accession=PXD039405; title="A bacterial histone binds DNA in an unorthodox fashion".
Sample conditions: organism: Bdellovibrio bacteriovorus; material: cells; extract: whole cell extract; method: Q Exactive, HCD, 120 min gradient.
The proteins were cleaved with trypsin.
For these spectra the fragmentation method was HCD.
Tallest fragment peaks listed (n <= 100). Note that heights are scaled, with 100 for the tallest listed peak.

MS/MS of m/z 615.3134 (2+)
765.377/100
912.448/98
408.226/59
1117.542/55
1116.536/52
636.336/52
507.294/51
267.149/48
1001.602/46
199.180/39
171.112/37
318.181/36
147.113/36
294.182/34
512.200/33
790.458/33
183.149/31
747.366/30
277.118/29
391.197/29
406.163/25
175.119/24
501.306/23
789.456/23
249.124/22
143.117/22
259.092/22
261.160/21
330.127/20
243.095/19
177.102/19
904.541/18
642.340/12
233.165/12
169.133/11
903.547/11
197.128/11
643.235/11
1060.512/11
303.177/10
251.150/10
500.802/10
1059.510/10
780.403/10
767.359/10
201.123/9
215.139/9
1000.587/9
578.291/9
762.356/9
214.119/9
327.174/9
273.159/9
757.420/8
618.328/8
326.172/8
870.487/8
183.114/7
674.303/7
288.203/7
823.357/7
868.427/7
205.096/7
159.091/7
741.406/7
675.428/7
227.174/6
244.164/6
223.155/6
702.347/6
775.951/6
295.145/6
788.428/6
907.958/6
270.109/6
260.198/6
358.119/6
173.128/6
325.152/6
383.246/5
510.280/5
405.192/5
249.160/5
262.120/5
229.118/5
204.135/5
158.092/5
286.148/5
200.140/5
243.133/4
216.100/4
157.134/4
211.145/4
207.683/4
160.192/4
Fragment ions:
147.113	y1 +K
294.182	y2 +F
408.226	y3 +N
507.294	y4 +V
636.336	y5 +E
765.377	y6 +E
912.448	y7 +F
1059.510	y8 +F
1116.536	y9 +G
171.112	b2 +LG
318.181	b3 +F
391.197	y3-NH3
618.328	y5-H2O
747.366	y6-H2O
143.117	a2
406.163	int(FEE)
1060.512	y8 isotope
1117.542	y9 isotope
Possible identities: {"LGFFEEVNFK": 0.99}
Theoretical neutral mass: 1228.6128 Da
Backbone bonds with an ion: 9 of 9
Measured neutral mass: 1228.612 Da
Stretches of unproven order: none